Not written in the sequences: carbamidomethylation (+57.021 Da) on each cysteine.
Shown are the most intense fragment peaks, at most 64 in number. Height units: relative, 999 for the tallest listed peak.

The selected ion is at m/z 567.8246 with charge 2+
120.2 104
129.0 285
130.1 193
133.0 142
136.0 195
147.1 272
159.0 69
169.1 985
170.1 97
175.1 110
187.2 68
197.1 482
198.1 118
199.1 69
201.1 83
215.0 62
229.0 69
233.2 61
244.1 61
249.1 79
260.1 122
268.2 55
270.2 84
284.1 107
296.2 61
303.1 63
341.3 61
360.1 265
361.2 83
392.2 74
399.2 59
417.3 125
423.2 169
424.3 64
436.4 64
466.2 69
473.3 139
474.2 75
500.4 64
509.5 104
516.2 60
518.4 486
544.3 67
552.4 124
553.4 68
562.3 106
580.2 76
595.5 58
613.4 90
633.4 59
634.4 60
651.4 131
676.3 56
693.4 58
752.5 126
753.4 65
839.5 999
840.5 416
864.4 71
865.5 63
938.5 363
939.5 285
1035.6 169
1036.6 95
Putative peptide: VPVSTVEYLK [99%]
Calculated mass: 1133.6332 Da
Explained intensity: 62%
Cleavages seen: 9 of 9
Taxon: Sus scrofa
Precursor neutral mass: 1133.635 Da
Order taken from the database: none
What each peak is: y1-H2O 129.0; imm(Y) 136.0; y1 147.1; a2 169.1; b2 197.1; y2 260.1; a3 268.2; b3 296.2; y3 423.2; y3 isotope 424.3; b5-H2O 466.2; y9-H2O²⁺ 509.5; y9²⁺ 518.4; y4 552.4; y5-H2O 633.4; y5-NH3 634.4; y5 651.4; y6 752.5; y6 isotope 753.4; y7 839.5; y7 isotope 840.5; y8 938.5; y9 1035.6; y9 isotope 1036.6

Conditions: The sample was taken from Sus scrofa domesticus. Experimental condition: strain: Yorkshire; material: seminal plasma extracellular vesicles; extract: ultracentrifugation-isolated vesicles, urea lysis, FASP trypsin digest. Proteins were subjected to digestion with trypsin. The instrument in this experiment was Orbitrap Fusion; ions were fragmented by HCD. MS2 resolution: low (0.5 m/z tolerance).